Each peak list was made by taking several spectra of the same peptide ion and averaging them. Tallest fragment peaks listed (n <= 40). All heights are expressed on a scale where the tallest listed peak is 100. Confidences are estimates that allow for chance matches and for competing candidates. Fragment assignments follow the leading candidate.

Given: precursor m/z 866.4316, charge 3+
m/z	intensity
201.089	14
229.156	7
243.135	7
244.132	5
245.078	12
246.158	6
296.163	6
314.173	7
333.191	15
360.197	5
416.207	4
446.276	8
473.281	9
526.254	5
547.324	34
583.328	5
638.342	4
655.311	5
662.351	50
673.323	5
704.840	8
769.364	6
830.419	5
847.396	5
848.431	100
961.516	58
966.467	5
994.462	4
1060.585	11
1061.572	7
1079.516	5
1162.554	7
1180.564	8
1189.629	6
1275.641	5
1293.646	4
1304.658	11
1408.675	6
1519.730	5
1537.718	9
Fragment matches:
246.158 → y2
333.191 → y3
446.276 → y4
547.324 → y5
662.351 → y6
848.431 → y7
961.516 → y8
1060.585 → y9
1189.629 → y10
1304.658 → y11
201.089 → b2
314.173 → b3
1079.516 → b9
1180.564 → b10
1293.646 → b11
1408.675 → b12
704.840 → b12^2
1537.718 → b13
769.364 → b13^2
830.419 → y7-H2O
416.207 → y7-NH3^2
296.163 → b3-H2O
526.254 → b5-H2O
673.323 → b6-H2O
1162.554 → b10-H2O
1275.641 → b11-H2O
243.135 → internal LE
245.078 → internal DE
1061.572 → y9 M+1
Candidates, best first:
1. EALETFMKETIDEVLWDTLSAR 99%
Modified residues: none
Cleavages seen: 14 of 21

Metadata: Origin (species): Escherichia coli. Fragmentation by HCD.